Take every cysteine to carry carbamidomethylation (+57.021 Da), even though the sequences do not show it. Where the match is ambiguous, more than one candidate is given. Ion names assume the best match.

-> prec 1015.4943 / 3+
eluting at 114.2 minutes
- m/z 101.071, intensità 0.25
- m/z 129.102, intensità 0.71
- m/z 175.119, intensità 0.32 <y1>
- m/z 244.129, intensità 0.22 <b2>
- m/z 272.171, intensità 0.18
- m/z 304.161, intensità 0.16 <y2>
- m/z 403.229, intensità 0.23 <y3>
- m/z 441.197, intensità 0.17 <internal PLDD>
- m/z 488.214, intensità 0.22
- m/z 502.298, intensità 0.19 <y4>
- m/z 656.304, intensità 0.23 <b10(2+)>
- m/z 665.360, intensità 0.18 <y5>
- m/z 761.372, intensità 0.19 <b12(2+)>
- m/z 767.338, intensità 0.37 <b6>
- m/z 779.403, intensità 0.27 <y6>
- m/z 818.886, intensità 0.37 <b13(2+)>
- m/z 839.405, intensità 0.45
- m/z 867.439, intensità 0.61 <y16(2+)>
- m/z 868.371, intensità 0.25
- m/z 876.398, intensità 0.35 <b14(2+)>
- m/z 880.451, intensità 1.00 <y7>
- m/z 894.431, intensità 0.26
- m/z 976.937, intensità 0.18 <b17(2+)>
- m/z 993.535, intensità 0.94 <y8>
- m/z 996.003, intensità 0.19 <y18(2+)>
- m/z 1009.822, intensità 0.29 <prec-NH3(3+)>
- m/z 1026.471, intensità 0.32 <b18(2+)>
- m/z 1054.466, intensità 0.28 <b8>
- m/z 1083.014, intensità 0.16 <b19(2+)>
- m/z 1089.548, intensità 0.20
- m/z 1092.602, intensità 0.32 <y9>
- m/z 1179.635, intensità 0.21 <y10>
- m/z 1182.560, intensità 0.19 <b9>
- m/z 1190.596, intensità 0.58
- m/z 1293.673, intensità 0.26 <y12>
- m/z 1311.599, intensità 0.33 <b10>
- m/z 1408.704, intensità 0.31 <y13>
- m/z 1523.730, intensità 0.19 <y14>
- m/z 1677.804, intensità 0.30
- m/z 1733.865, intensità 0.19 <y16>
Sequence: KDSCYLTWKEPLDDGGSVITNYVVER
P(correct): 99%
Mods: only the fixed ones; Calculated mass: 3043.4597 Da; Explained intensity: 73%; Bond coverage: 18 of 25; Source protein: Titin (TTN, Q8WZ42); Taxon: Homo sapiens; Neutral mass: 3043.461 Da

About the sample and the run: Organism(s): Homo sapiens. Proteolysis was carried out with trypsin. Fragment ions were generated by HCD.